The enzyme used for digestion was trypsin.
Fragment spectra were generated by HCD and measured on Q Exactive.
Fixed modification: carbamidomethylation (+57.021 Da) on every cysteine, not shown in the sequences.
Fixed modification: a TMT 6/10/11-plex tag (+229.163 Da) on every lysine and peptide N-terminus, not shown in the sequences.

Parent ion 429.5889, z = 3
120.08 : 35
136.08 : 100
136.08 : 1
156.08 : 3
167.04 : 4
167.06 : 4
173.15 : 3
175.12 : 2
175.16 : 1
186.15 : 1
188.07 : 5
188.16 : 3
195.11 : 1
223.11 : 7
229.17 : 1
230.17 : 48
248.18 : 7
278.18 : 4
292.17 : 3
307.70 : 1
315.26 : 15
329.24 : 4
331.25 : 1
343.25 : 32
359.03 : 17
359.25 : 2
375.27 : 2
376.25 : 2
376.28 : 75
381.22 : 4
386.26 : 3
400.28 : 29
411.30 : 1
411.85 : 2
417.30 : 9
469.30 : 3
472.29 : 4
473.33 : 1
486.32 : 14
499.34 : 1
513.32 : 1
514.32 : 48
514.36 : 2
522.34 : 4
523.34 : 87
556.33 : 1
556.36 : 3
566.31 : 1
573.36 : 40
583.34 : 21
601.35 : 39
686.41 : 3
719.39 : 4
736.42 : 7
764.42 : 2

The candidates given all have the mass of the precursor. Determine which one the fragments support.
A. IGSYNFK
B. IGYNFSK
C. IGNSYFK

Choose C, IGNSYFK. b and y ions matched to peaks: 5 for A, 3 for B and 8 for C.

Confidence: confident
Assignments:
ion	m/z
y1	376.28
y2	523.34
y3	686.41
b1	343.25
b2	400.28
b3	514.32
b4	601.35
b5	764.42
y1-NH3	359.25
b4-H2O	583.34
a1	315.26
a3	486.32
a4	573.36
a5	736.42
F immonium	120.08
Y immonium	136.08
whole tag	230.17